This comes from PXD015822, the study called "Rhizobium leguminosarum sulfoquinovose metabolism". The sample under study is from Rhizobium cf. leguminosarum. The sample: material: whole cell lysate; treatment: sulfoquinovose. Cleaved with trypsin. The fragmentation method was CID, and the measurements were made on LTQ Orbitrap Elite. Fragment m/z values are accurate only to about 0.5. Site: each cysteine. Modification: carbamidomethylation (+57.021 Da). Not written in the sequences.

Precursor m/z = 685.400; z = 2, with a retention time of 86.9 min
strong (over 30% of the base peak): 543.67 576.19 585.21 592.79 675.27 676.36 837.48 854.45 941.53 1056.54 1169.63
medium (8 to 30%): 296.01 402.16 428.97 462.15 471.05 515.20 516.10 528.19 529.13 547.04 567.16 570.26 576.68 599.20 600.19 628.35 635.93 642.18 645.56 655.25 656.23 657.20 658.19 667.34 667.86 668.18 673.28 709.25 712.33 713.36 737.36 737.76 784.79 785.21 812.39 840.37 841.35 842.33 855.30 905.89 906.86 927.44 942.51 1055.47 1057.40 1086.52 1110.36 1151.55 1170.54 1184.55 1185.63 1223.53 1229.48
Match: VTLDSPEILAALK
Probability correct: 0.99
Calculated mass: 1368.7864 Da
Bond coverage: 9 of 12
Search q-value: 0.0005
Residues whose order the peaks leave open: P6-E7, A10-L12
Fragment ions: 402.16 y4 | 515.20 y5 +L | 628.35 y6 +I | 854.45 y8 +PE | 941.53 y9 +S | 1056.54 y10 +D | 1169.63 y11 +L | 635.93 y12++ +T | 1223.53 b12 | 1151.55 y11-H2O | 585.21 y11++ or a6 | 837.48 y8-NH3 or b8-H2O | 676.36 parent-H2O++ | 942.51 y9 M+1 | 1057.40 y10 M+1 | 1170.54 y11 M+1